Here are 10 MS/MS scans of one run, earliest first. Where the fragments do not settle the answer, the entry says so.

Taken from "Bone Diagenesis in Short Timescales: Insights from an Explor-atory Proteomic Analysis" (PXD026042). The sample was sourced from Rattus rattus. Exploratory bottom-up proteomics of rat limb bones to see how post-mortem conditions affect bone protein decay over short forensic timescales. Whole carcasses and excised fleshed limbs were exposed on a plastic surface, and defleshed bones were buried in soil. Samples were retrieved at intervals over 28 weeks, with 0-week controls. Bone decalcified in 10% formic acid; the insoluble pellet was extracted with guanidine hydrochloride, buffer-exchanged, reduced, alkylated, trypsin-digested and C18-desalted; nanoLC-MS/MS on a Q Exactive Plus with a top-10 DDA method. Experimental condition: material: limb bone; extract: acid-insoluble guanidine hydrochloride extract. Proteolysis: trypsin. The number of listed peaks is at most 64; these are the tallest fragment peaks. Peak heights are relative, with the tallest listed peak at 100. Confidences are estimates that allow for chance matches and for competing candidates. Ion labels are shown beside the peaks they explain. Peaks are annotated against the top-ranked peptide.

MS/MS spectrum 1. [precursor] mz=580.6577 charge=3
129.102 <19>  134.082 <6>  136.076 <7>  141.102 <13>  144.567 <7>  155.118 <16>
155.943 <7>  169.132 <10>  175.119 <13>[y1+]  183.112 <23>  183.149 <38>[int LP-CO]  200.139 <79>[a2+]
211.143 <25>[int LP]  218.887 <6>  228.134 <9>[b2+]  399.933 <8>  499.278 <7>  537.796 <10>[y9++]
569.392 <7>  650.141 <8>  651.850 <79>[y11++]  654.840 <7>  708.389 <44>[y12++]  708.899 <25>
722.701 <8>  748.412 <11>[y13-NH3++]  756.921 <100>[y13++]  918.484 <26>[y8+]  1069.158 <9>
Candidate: NLPIVERPVC[Carbamidomethyl]KASTR
Match confidence: 0.70
Not ruled out: NLPLVERPVC[Carbamidomethyl]KASTR (prob. 0.20)
I/L variants: identical fragment masses.

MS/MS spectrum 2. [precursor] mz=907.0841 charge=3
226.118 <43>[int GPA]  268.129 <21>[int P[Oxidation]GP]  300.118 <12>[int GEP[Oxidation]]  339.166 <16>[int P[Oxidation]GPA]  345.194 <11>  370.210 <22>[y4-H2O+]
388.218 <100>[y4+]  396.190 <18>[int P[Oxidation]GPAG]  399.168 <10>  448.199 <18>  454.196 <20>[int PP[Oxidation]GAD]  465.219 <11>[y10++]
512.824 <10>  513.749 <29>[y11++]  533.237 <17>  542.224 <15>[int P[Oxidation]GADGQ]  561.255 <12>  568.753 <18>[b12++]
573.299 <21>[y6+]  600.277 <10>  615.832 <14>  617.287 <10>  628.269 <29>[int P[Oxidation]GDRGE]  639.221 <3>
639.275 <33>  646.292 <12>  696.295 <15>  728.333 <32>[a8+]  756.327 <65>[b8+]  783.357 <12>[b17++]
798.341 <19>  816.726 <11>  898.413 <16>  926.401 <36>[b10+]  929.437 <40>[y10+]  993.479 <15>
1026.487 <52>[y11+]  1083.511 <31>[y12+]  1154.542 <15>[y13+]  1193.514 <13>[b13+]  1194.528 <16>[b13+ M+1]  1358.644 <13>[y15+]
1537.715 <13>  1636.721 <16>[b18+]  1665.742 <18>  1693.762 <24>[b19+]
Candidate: GAP[Oxidation]GDRGEP[Oxidation]GPP[Oxidation]GPAGFAGPP[Oxidation]GADGQP[Oxidation]GAK
Match confidence: 0.35

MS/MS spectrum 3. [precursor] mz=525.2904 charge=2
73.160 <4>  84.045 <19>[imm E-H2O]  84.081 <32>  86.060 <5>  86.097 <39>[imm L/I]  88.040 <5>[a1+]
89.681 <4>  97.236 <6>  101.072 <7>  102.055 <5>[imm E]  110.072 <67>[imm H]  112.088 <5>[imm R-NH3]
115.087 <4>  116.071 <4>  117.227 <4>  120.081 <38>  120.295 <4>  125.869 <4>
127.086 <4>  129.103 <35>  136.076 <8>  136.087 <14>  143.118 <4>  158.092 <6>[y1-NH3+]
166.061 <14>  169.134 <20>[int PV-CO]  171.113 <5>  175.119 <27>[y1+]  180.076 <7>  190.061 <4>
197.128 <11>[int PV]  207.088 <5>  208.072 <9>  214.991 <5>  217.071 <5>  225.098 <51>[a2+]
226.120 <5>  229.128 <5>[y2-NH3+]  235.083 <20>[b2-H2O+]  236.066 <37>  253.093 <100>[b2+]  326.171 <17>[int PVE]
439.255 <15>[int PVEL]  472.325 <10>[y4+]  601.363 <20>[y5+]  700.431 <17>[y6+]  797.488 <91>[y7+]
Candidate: DHPVELLAR
Match confidence: 0.99
Chemical formula: C46H76N14O14
Precursor mass error: -0.3 ppm
Cleavages seen: 5 of 8
Termini: one end was not made by the enzyme
Order not shown by the fragments: D1-H2, L6-A8

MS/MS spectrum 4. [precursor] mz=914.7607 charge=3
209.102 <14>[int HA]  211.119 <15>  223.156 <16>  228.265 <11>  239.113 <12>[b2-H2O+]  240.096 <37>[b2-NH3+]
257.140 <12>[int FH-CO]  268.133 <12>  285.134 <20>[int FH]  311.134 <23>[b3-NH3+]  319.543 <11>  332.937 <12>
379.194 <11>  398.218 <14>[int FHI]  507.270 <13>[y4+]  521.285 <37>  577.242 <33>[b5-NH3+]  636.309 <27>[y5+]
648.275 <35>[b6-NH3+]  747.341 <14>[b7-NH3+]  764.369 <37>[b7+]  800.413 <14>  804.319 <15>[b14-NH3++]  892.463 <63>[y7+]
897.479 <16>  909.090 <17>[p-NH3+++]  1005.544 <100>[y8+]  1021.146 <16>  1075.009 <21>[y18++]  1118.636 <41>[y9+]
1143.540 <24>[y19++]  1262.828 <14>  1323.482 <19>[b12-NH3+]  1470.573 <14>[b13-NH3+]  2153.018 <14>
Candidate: QQAEHAVEGDC[Carbamidomethyl]DFHILKQD[Methyl]GQFR
Match confidence: 0.20
Not ruled out: QQAEHAVEGDC[Carbamidomethyl]DFHILKQDGQFR[Methyl] (prob. 0.15)
These differ only in where the modification sits.

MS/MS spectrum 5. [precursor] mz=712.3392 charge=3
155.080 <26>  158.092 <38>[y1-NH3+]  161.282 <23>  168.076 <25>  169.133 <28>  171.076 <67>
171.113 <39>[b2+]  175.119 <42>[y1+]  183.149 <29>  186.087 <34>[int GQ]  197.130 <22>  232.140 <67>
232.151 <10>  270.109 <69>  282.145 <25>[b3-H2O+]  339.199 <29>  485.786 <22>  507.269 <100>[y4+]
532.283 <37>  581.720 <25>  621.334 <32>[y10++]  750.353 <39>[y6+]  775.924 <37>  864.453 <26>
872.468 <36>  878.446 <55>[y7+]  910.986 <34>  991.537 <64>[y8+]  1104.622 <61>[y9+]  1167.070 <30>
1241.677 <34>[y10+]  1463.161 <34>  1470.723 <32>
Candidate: AVEGDC[Carbamidomethyl]DFHILKQDGQFR
Match confidence: 0.90
Chemical formula: C92H139N27O30S
Precursor mass error: +2.6 ppm
Cleavages seen: 8 of 17
Termini: one end was not made by the enzyme
Order not shown by the fragments: A1-V2, E3-F8, Q13-D14, G15-F17

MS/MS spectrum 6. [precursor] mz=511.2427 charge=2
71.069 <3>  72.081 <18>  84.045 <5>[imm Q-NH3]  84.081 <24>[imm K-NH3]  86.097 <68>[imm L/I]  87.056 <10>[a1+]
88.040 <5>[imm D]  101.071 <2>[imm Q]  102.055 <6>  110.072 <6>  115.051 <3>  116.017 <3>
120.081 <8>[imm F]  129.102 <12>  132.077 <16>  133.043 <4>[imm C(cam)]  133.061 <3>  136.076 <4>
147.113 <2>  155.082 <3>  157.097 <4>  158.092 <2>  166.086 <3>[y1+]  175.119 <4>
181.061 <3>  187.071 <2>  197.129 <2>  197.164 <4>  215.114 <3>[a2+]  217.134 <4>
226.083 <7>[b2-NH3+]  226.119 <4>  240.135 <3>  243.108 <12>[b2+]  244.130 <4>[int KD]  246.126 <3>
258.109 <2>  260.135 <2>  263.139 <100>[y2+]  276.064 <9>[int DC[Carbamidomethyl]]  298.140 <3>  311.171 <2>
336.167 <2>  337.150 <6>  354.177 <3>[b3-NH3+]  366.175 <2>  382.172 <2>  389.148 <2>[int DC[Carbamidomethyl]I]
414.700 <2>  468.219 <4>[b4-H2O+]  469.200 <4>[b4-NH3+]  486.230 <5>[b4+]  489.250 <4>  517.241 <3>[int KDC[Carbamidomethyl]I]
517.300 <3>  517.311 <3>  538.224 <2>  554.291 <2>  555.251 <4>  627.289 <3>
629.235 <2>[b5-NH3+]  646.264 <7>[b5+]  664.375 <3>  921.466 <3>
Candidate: NQKDC[Carbamidomethyl]IPF
Match confidence: 0.98
Chemical formula: C44H68N12O14S
Precursor mass error: +1.0 ppm
Cleavages seen: 5 of 7
Termini: one end was not made by the enzyme
Order not shown by the fragments: N1-Q2, K3-D4

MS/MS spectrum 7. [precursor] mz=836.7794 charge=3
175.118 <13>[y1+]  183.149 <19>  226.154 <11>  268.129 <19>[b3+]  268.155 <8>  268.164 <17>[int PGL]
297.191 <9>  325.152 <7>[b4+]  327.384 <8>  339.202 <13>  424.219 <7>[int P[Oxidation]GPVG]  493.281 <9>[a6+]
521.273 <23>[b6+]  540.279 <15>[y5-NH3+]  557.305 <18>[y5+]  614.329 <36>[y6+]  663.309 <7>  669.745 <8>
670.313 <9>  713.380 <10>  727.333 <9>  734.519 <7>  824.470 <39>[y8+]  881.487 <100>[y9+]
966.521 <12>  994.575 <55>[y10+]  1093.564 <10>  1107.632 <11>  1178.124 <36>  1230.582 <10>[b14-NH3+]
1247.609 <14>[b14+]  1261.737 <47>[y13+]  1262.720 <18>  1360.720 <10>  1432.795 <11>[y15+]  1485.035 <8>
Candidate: GPP[Oxidation]GPVGPSGKEGNPGLLGPIGP[Oxidation]P[Oxidation]GVR
Match confidence: 0.35

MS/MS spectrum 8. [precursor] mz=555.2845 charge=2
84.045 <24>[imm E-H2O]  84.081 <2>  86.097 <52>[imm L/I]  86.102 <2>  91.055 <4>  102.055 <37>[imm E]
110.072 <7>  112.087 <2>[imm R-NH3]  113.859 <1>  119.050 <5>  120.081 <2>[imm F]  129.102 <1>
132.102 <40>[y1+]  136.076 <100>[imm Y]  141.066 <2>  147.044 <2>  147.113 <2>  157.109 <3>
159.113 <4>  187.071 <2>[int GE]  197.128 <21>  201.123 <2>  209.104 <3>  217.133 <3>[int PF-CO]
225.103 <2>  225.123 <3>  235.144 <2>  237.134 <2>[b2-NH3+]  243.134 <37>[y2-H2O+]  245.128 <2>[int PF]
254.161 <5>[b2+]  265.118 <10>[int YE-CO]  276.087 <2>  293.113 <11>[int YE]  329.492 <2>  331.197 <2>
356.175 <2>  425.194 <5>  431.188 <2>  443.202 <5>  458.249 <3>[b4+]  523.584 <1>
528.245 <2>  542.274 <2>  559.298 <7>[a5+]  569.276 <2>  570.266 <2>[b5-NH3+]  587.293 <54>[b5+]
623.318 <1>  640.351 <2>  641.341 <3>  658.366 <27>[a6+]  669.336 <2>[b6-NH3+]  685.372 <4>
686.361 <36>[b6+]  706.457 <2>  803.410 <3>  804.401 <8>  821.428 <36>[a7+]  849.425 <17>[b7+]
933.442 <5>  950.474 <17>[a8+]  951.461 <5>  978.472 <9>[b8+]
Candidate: RPFGEVYEL
Match confidence: 0.99
Chemical formula: C52H76N12O15
Precursor mass error: -0.8 ppm
Cleavages seen: 6 of 8
Termini: one end was not made by the enzyme
Order not shown by the fragments: R1-P2, F3-G4

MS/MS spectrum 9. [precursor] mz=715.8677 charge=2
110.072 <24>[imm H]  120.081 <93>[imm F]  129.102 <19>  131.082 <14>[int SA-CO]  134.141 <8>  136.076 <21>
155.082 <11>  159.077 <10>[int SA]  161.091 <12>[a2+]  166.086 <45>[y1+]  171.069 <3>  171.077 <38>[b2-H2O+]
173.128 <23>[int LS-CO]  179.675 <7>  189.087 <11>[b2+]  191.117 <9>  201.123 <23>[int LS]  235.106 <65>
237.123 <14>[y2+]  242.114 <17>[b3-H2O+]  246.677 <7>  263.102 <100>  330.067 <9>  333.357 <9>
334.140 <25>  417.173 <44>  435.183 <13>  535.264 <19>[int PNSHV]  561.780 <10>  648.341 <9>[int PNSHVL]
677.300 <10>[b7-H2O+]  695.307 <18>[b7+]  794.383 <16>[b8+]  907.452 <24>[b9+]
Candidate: TSAPNSHVLLSSAF
Match confidence: 0.90
Chemical formula: C63H99N17O21
Precursor mass error: +0.5 ppm
Cleavages seen: 6 of 13
Termini: one end was not made by the enzyme
Order not shown by the fragments: T1-S2, A3-H7, L10-S12

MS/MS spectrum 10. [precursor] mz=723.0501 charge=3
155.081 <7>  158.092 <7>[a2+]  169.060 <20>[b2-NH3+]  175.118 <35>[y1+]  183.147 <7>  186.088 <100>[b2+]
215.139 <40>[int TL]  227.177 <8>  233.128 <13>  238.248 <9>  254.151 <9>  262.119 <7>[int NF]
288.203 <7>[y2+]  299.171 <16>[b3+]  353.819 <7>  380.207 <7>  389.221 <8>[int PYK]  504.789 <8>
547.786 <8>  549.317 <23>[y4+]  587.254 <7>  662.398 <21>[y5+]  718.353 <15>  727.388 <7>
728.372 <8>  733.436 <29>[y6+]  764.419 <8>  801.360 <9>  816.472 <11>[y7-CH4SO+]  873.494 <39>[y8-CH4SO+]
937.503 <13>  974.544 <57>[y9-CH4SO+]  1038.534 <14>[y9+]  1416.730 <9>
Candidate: ANLPYKGGNTLTGM[Oxidation]ALNFIR
Match confidence: 0.90
Chemical formula: C96H155N27O28S
Precursor mass error: +1.3 ppm
Cleavages seen: 8 of 19
Termini: one end was not made by the enzyme
Order not shown by the fragments: A1-N2, P4-L11, T12-M14, N17-F18